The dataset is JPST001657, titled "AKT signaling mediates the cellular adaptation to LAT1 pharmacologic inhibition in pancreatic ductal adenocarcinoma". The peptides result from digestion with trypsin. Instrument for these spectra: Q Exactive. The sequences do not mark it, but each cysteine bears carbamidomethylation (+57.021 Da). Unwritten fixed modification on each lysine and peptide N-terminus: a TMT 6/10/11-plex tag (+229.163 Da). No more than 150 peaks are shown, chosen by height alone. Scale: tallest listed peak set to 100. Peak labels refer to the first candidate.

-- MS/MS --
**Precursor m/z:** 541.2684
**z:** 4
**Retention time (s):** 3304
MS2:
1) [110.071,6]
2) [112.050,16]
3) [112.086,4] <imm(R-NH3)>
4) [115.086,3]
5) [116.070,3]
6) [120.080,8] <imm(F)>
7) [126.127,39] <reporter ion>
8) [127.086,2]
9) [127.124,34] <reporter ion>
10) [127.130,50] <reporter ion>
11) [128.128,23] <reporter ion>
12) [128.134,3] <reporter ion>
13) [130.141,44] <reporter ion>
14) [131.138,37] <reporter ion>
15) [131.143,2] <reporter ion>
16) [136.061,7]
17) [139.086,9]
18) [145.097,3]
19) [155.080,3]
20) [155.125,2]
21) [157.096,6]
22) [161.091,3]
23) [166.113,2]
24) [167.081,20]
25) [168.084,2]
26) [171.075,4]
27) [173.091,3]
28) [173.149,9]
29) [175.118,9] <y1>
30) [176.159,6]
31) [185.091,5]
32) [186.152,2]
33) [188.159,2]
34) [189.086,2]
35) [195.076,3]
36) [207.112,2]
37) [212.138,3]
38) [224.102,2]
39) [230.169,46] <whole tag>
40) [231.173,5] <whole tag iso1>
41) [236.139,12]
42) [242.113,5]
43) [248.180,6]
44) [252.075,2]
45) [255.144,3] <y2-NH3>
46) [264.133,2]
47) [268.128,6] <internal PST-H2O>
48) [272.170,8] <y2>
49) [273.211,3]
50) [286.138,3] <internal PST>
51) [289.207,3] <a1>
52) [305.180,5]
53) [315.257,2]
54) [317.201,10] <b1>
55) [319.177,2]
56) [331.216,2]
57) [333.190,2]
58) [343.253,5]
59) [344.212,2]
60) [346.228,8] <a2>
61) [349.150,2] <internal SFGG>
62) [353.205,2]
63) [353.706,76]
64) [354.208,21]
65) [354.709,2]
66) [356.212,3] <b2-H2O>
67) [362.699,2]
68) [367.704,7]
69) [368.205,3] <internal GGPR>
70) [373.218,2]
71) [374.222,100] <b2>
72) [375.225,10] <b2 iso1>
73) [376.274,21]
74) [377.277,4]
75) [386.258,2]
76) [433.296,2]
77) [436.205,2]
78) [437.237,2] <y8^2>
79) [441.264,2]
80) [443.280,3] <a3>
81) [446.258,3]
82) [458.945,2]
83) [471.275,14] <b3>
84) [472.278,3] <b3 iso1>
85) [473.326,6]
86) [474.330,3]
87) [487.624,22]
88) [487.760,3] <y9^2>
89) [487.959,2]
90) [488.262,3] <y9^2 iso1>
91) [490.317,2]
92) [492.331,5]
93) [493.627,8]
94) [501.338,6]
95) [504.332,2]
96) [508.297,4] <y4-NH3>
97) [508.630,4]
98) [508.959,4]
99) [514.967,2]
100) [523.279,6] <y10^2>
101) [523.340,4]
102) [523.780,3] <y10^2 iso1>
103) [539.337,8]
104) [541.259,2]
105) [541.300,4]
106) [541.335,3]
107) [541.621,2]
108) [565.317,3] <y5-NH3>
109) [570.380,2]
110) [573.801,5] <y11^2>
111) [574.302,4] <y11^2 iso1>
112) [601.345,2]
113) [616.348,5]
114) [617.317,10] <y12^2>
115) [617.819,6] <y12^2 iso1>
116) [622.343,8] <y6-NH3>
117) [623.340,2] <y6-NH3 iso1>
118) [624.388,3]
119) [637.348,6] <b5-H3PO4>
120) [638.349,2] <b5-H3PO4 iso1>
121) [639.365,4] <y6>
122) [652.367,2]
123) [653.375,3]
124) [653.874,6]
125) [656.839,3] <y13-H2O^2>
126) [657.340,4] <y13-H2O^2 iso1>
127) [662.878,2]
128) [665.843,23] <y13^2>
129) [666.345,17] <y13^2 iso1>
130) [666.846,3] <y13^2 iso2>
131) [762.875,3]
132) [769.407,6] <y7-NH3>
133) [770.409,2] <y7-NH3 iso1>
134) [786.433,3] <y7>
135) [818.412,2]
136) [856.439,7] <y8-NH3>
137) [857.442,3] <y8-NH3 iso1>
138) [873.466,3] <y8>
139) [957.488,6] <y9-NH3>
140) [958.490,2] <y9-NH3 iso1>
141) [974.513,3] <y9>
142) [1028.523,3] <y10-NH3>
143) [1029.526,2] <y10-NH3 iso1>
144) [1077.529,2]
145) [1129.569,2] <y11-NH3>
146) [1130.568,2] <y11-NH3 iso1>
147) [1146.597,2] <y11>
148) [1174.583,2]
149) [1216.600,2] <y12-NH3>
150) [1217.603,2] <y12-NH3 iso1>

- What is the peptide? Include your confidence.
  SGPPS(+79.97)PPSTATSFGGPRPR
Assignment confidence: confident, 99%
Not ruled out: none